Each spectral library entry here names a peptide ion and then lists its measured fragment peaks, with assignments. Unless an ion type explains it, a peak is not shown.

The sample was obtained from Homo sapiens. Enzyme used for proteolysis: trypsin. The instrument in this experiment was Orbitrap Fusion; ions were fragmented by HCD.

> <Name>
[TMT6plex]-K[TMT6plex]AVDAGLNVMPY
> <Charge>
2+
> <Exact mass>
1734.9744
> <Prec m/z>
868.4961
Mass;rel_int;assignment
614.375;100;b8 2+
279.133;47;y2
557.354;32;b7 2+
500.812;25;b6 2+
136.075;24;immonium Y
1227.744;22;b8
230.170;16;tag ion
872.559;14;b4
663.909;12;b9 2+
1000.617;8;b6
1326.813;7;b9
587.426;7;b1
1113.699;6;b7
658.466;4;b2
757.527;4;b3
410.172;3;y3
$$$$
Conf.: 0.99

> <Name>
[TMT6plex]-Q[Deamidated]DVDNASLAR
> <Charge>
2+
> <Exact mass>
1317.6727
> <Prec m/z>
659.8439
Mass;rel_int;assignment
175.119;100;y1
631.351;95;y6
688.334;73;b4
230.170;73;tag ion
960.457;68;b7
474.239;65;b2
845.444;64;y8
802.379;46;b5
942.442;36;b7-H2O
158.093;23;y1-NH3
229.129;23;y2-NH3
359.208;23;b1
573.308;22;b3
331.219;20;a1
614.327;14;y6-NH3
746.377;13;y7
1073.527;11;b8
246.156;10;y2
932.451;9;a7
342.210;8;y3-NH3
446.267;8;y4
230.078;8;int. DN
$$$$
Conf.: 0.99